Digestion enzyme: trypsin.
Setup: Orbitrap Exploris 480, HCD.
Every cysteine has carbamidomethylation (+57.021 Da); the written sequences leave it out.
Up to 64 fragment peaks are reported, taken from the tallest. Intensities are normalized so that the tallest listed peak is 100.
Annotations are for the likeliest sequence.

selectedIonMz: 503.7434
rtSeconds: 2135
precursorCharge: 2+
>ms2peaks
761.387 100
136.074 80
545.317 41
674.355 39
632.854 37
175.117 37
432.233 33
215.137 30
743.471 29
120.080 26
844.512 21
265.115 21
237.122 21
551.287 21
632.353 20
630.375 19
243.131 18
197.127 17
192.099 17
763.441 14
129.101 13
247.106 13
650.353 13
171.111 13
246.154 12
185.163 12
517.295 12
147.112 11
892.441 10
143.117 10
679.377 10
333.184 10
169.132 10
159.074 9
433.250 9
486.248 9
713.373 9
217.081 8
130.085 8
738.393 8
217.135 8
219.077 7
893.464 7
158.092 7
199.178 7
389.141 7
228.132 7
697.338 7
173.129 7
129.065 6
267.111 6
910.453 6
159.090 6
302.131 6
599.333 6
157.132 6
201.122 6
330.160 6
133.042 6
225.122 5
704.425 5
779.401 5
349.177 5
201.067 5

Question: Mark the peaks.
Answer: 175.117 = y1 +R, 246.154 = y2 +A, 432.233 = y3 +W, 545.317 = y4 +L, 674.355 = y5 +E, 761.387 = y6 +S, 158.092 = y1-NH3, 159.090 = immonium W

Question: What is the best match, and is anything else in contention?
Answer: GGMSELWAR
Match probability: 99%

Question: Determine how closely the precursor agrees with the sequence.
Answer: From the calculated m/z, 503.7424, an error of +2.0 ppm follows.

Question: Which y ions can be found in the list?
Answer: y1, y2, y3, y4, y5 and y6.